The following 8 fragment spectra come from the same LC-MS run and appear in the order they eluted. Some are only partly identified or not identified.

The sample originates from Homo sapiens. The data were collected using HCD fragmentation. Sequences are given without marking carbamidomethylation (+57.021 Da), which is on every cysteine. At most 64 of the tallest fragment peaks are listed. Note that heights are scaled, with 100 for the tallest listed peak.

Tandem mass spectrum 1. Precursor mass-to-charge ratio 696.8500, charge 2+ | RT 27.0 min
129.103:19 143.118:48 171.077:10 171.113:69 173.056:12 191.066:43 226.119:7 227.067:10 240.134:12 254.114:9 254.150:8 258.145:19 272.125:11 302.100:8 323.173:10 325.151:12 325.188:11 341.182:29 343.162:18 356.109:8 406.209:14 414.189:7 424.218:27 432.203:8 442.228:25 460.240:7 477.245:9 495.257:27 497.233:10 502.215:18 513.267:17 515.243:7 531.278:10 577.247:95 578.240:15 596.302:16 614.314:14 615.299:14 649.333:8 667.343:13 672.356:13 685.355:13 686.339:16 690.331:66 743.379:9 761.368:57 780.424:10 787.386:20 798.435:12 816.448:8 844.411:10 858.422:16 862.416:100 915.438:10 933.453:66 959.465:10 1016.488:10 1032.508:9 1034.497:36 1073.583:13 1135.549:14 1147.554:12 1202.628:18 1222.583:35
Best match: VASTTATALKEEDG
Conf.: secure, 99%
Next best: nothing close
Precursor error: +5.3 ppm
Fragment matches:
  862.416 y8
  577.247 y5
  171.113 b2
  690.331 y6
  933.453 y9
  761.368 y7
  143.118 a2
  191.066 y2
  1034.497 y10
  1222.583 y12
  341.182 b4-H2O
  442.228 b5-H2O
  258.145 b3
  1202.628 b12
  502.215 internal KEED
  513.267 b6-H2O
  614.314 b7-H2O
  1135.549 y11
  685.355 b8-H2O
  1073.583 b11
  240.134 b3-H2O
  173.056 y2-H2O
  798.435 b9-H2O
  915.438 y9-H2O
  1016.488 y10-H2O
  844.411 y8-H2O
  531.278 b6
  302.100 y3-H2O
  816.448 b9
  460.240 b5

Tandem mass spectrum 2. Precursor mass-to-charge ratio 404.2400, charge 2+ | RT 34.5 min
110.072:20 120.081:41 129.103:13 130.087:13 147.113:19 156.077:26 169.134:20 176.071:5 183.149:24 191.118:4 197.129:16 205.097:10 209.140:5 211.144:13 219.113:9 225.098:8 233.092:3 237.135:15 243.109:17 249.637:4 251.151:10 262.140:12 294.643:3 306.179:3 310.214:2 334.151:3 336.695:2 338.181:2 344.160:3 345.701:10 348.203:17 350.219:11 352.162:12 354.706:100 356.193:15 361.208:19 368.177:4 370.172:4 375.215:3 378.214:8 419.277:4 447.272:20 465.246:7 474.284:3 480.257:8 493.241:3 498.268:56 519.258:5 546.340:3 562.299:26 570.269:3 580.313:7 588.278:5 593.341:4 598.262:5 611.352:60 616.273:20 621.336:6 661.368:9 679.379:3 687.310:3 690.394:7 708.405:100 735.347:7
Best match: VPLHVDK
Conf.: secure, 99%
Next best: nothing close
Precursor error: +0.5 ppm
Fragment matches:
  708.405 y6
  354.706 y6++
  611.352 y5
  498.268 y4
  562.299 internal PLHVD
  183.149 internal PL-CO
  169.134 a2
  110.072 imm. H
  447.272 b4
  147.113 y1
  361.208 y3
  348.203 internal PLH
  197.129 b2
  237.135 internal HV
  129.103 y1-H2O
  211.144 internal PL
  130.087 y1-NH3
  262.140 y2
  352.162 internal HVD
  350.219 internal LHV
  345.701 y6-H2O++
  251.151 internal LH
  661.368 b6
  480.257 y4-H2O
  690.394 y6-H2O
  465.246 internal LHVD
  209.140 internal HV-CO
  593.341 y5-H2O
  419.277 a4
  249.637 y4++
  306.179 y5++
  546.340 b5
  310.214 b3

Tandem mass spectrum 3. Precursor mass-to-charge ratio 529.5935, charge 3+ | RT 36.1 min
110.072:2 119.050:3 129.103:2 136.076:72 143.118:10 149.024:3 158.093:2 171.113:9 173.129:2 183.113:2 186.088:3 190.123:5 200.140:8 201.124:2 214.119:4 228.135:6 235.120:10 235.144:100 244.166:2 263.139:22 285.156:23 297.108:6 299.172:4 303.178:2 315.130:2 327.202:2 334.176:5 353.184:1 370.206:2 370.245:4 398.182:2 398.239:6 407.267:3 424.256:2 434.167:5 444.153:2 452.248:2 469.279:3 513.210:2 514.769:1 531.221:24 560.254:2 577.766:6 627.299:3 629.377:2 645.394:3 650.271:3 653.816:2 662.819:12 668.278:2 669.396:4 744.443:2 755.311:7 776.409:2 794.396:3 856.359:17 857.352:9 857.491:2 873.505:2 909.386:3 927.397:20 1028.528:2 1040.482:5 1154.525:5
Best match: YVAVNLATSHPHYD
Conf.: secure, 99%
Next best: nothing close
Precursor error: +3.9 ppm
Fragment matches:
  235.144 a2
  136.076 imm. Y
  531.221 y4
  285.156 internal AVN
  263.139 b2
  927.397 y8
  856.359 y7
  662.819 y12++
  235.120 internal HP
  143.118 internal VA-CO
  171.113 internal VA
  200.140 internal NL-CO
  755.311 y6
  577.766 y10++
  297.108 y2
  398.239 internal AVNL
  228.135 internal NL
  334.176 b3
  1040.482 y9
  434.167 y3
  1154.525 y10
  299.172 internal NLA
  214.119 internal VN
  909.386 y8-H2O
  650.271 y5-H2O
  627.299 y11++
  513.210 y4-H2O
  668.278 y5
  327.202 internal VNL
  653.816 y12-H2O++
  398.182 internal PHY
  110.072 imm. H

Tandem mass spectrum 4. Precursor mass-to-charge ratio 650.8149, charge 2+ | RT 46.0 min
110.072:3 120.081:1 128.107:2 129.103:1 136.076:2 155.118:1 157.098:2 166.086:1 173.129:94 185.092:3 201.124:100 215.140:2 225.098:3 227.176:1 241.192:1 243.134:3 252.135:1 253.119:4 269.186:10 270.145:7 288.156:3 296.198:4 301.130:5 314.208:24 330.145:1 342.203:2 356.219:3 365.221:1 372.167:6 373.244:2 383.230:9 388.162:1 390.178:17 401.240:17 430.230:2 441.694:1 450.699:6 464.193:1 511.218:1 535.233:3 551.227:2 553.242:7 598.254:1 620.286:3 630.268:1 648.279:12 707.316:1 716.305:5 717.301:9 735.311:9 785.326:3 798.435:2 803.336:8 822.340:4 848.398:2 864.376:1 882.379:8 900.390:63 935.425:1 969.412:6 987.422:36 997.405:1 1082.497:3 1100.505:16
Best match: SLLSPSYYHSF
Conf.: secure, 99%
Next best: nothing close
Precursor error: +1.3 ppm
Fragment matches:
  201.124 b2
  173.129 a2
  900.390 y7
  987.422 y8
  314.208 b3
  390.178 y3
  401.240 b4
  1100.505 y9
  648.279 internal PSYYH
  383.230 b4-H2O
  735.311 internal PSYYHS
  882.379 y7-H2O
  803.336 y6
  553.242 y4
  450.699 y7++
  969.412 y8-H2O
  372.167 y3-H2O
  716.305 y5
  301.130 internal YH
  296.198 b3-H2O
  253.119 y2
  110.072 imm. H
  185.092 internal SP
  1082.497 y9-H2O
  225.098 internal HS
  535.233 y4-H2O
  785.326 y6-H2O
  373.244 a4
  157.098 internal SP-CO
  551.227 internal SYYH
  136.076 imm. Y
  441.694 y7-H2O++
  511.218 internal PSYY
  120.081 imm. F
  166.086 y1
  388.162 internal YHS
  464.193 internal YYH
  227.176 internal LL

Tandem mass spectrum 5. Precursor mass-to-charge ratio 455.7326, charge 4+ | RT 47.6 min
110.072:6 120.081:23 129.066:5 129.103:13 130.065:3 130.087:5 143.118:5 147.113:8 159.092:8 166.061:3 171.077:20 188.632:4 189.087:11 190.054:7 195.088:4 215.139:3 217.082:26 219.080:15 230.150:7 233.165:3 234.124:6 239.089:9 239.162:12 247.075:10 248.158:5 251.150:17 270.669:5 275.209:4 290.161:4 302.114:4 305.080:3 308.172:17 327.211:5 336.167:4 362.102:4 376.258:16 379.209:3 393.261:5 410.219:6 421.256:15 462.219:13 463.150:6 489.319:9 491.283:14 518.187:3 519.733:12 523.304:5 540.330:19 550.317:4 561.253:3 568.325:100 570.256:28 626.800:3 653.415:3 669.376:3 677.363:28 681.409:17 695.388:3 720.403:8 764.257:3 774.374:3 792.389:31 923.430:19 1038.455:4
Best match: LHGLFITDMDWDTKK
Conf.: secure, 99%
Next best: nothing close
Precursor error: +2.1 ppm
Fragment matches:
  568.325 b5
  792.389 y6
  677.363 y5
  570.256 y9++
  217.082 internal TD
  120.081 imm. F
  540.330 a5
  923.430 y7
  251.150 b2
  681.409 b6
  308.172 b3
  376.258 y3
  421.256 b4
  219.080 internal DM-CO
  491.283 y4
  462.219 y7++
  129.103 y1-H2O
  519.733 y8++
  189.087 internal TD-CO
  247.075 internal DM
  159.092 imm. W
  147.113 y1
  230.150 internal TK
  463.150 internal TDMD
  110.072 imm. H
  393.261 a4
  130.087 y1-NH3
  1038.455 y8
  275.209 y2
  290.161 b3-H2O
  188.632 y3++
  302.114 internal DW
  195.088 internal HG
  362.102 internal DMD
  550.317 b5-H2O
  561.253 y9-H2O++
  626.800 y10++
  653.415 a6
  215.139 internal IT
  518.187 internal DWDT
  774.374 y6-H2O

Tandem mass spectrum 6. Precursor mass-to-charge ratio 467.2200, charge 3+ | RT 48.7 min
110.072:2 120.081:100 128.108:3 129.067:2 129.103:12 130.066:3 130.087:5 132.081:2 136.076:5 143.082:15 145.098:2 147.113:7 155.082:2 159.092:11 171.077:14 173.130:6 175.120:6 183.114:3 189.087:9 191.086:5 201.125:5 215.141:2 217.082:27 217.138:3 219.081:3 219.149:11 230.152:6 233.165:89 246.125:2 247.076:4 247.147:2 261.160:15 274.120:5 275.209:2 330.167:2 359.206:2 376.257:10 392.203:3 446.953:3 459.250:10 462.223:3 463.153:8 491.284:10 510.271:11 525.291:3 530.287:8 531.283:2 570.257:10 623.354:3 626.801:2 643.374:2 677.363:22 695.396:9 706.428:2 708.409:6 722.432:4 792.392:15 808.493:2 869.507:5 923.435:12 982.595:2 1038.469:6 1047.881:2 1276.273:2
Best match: FITDMDWDTKK
Conf.: probable, 90%
Next best: nothing close
Precursor error: -7.7 ppm
Fragment matches:
  120.081 imm. F
  233.165 a2
  217.082 internal TD
  677.363 y5
  261.160 b2
  792.392 y6
  923.435 y7
  129.103 y1-H2O
  159.092 imm. W
  570.257 y9++
  376.257 y3
  491.284 y4
  189.087 internal TD-CO
  463.153 internal TDMD
  147.113 y1
  1038.469 y8
  230.152 internal TK
  130.087 y1-NH3
  247.076 internal DM
  219.081 internal DM-CO
  462.223 y7++
  215.141 internal IT
  626.801 y10++
  275.209 y2
  330.167 internal ITD

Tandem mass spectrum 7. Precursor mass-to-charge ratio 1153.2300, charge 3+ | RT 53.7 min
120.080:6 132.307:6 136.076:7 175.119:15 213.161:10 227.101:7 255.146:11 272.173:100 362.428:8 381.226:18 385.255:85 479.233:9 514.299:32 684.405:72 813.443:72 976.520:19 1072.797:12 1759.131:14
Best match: [Acetyl]-ASTTATALKEEDGQVYCQPEFLYEGLELPR
Conf.: uncertain, 60%
Next best: nothing close
Fragment matches:
  272.173 y2
  385.255 y3
  684.405 y6
  813.443 y7
  514.299 y4
  976.520 y8
  175.119 y1
  255.146 y2-NH3
  227.101 internal PE
  136.076 imm. Y
  120.080 imm. F

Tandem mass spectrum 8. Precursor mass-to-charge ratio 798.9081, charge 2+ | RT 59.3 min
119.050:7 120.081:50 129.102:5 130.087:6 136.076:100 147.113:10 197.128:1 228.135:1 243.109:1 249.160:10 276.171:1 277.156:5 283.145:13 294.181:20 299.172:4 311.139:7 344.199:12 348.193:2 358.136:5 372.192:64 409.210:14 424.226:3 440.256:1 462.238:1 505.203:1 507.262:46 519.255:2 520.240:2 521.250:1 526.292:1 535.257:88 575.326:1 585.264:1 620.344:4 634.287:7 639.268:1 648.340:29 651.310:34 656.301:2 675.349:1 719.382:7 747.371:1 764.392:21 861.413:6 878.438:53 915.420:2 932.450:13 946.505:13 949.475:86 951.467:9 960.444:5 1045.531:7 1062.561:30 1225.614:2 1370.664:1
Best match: [Gln->pyro-Glu]-QLFYLANLNQDFK
Conf.: secure, 99%
Next best: nothing close
Precursor error: +2.0 ppm
Fragment matches:
  136.076 imm. Y
  535.257 b4
  949.475 y8
  372.192 b3
  878.438 y7
  120.081 imm. F
  507.262 a4
  651.310 y5
  1062.561 y9
  648.340 b5
  764.392 y6
  294.181 y2
  409.210 y3
  946.505 b8
  932.450 y8-NH3
  283.145 internal FY-CO
  344.199 a3
  147.113 y1
  719.382 b6
  1045.531 y9-NH3
  311.139 internal FY
  634.287 y5-NH3
  130.087 y1-NH3
  861.413 y7-NH3
  277.156 y2-NH3
  129.102 y1-H2O
  358.136 internal NQD
  299.172 internal LAN
  620.344 a5
  424.226 internal LFY
  519.255 y4-H2O
  1225.614 y10
  348.193 internal YLA
  520.240 y4-NH3
  243.109 internal NQ
  747.371 y6-NH3
  505.203 internal NQDF
  462.238 internal YLAN
  228.135 internal NL
  276.171 y2-H2O
  197.128 a2